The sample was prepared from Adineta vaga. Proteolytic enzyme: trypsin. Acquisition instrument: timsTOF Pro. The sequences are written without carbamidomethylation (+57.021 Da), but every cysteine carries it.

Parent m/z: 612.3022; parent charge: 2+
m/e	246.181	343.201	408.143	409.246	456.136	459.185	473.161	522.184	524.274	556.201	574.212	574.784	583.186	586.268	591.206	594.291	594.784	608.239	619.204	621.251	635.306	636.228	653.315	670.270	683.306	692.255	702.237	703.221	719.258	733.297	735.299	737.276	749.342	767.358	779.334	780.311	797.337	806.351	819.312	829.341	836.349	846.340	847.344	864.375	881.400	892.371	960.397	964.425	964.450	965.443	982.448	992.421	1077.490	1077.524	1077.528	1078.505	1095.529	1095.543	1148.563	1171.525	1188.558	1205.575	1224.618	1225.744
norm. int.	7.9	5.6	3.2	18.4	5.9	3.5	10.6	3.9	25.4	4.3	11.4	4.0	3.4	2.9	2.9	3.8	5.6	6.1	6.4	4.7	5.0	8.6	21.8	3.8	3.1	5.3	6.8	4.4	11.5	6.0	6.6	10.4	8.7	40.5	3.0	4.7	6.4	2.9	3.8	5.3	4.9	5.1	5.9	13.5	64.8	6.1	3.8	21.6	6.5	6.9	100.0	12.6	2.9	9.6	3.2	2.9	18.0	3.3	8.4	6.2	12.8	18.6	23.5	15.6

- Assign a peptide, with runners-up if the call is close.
  GALTNNEDYVK
Estimated probability: 99%

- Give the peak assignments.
  y2 (246.181), b4 (343.201), internal EDY (408.143), y3 (409.246), internal TNNE (459.185), internal NNED (473.161), internal NEDY (522.184), y4 (524.274), y10-H2O^2 (574.784), y5-H2O (635.306), y5 (653.315), b7-NH3 (683.306), y6-H2O (749.342), y6 (767.358), b8-H2O (797.337), y7-NH3 (864.375), y7 (881.400), b9-H2O (960.397), y8-H2O (964.425), y8 (982.448), b10 (1077.490), y9-H2O (1077.524), y9-NH3 (1078.505), y9 (1095.529), y10-H2O (1148.563)

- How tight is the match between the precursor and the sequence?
  From the calculated m/z, 612.2988, an error of +5.6 ppm follows.

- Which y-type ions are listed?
  y2, y3, y4, y5, y6, y7, y8 and y9.

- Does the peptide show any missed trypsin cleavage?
  It has none.

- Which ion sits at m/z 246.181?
  m/z 246.181 is y2: the last 2 residues (VK), charge 1+.